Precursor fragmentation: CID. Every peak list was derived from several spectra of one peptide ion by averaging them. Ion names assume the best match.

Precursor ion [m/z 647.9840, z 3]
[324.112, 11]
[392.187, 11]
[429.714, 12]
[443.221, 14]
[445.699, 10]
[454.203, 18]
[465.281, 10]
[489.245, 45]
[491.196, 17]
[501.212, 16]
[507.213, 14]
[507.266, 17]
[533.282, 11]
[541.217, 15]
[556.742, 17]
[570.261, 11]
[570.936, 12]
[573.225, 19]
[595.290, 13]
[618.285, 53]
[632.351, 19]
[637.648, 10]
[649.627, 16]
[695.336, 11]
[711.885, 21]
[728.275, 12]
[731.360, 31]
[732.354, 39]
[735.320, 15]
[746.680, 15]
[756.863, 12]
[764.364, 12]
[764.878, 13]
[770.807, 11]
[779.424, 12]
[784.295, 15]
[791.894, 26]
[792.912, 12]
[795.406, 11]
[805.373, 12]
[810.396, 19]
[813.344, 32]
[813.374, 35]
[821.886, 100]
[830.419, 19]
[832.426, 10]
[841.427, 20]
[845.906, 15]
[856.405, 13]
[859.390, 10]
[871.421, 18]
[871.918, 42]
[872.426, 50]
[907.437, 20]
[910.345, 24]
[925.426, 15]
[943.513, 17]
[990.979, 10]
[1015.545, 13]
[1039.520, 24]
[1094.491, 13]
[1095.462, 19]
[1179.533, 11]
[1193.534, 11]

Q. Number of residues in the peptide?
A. It contains 17 residues.

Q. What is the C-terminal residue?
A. K, that is, lysine.

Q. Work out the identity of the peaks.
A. {"y14++": 821.886, "y5+": 618.285, "y4+": 489.245, "y14-NH3++": 813.374, "y6+": 731.360, "b8-H2O+": 910.345, "b10-NH3+": 1095.462, "y7+": 830.419, "y15++": 871.421, "b9-H2O++": 491.196, "y8+": 943.513, "b10++": 556.742, "y13++ isotope": 764.878, "b10-H2O+": 1094.491, "y13++": 764.364, "b11-H2O+": 1193.534, "y3+": 392.187}

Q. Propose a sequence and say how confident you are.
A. EAVDDFNHALVLEPMNK
Match confidence: 99%

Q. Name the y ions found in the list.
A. y3, y4, y5, y6, y7, y8, y13, y14 and y15.